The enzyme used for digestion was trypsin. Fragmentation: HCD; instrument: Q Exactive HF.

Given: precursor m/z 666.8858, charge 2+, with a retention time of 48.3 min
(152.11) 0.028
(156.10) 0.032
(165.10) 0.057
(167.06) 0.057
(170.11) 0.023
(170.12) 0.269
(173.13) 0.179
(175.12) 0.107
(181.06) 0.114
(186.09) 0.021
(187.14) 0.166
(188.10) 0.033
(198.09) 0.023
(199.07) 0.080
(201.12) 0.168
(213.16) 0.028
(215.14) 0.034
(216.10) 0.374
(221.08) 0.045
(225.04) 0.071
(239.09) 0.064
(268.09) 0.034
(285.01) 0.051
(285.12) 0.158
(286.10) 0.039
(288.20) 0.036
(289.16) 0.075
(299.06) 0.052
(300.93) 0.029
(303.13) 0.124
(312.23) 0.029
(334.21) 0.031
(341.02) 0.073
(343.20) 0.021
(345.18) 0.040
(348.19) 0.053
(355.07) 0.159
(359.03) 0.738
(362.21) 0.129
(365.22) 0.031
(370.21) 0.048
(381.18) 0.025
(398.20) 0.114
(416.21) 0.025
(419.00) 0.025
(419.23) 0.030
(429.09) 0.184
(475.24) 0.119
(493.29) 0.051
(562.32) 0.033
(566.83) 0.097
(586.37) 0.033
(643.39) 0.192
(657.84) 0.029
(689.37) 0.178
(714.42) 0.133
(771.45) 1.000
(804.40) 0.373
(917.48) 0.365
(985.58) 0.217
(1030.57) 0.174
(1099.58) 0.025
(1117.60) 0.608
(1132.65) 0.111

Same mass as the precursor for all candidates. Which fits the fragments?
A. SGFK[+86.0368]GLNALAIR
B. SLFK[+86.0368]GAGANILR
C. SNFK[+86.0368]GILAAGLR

SLFK[+86.0368]GAGANILR, labeled B. How many b and y ions match? 2 for A, 13 for B and 2 for C.

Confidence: very likely
Fragment ions:
175.12 → y1
288.20 → y2
586.37 → y5
643.39 → y6
714.42 → y7
771.45 → y8
985.58 → y9
493.29 → y9²⁺
1132.65 → y10
566.83 → y10²⁺
201.12 → b2
348.19 → b3
562.32 → b4
173.13 → a2
186.09 → int. GAG
343.20 → int. K[+86.0368]GA
419.23 → int. FK[+86.0368]G